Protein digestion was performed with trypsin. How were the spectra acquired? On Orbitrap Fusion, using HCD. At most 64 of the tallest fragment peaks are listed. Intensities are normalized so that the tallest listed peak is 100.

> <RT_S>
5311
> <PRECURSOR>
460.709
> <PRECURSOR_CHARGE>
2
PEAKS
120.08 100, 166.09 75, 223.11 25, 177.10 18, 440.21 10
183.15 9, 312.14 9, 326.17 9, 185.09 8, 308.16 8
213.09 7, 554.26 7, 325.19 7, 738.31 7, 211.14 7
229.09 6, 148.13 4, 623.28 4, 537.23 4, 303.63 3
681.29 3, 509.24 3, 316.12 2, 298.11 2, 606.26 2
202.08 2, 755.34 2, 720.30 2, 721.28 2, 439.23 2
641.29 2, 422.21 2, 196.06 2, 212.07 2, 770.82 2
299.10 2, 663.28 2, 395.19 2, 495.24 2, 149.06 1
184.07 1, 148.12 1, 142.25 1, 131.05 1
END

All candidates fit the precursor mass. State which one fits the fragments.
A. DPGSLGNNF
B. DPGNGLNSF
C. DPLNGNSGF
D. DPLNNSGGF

DPLNNSGGF, labeled D. Tally of matched b and y ions: 4 for A, 4 for B, 6 for C and 8 for D.

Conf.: very strong, 99%
What each peak is: 120.08 Imm-F, 166.09 y(1), 183.15 internal PL-CO, 184.07 internal NS-H2O, 185.09 a(2), 202.08 internal NS, 211.14 internal PL, 213.09 b(2), 223.11 y(2), 229.09 internal NN, 298.11 internal NNS-H2O, 308.16 b(3)-H2O, 316.12 internal NNS, 325.19 internal PLN, 326.17 b(3), 422.21 b(4)-H2O, 439.23 internal PLNN, 440.21 b(4), 537.23 b(5)-NH3, 554.26 b(5), 623.28 b(6)-H2O, 641.29 b(6), 681.29 b(7)-NH3, 738.31 b(8)-NH3, 755.34 b(8)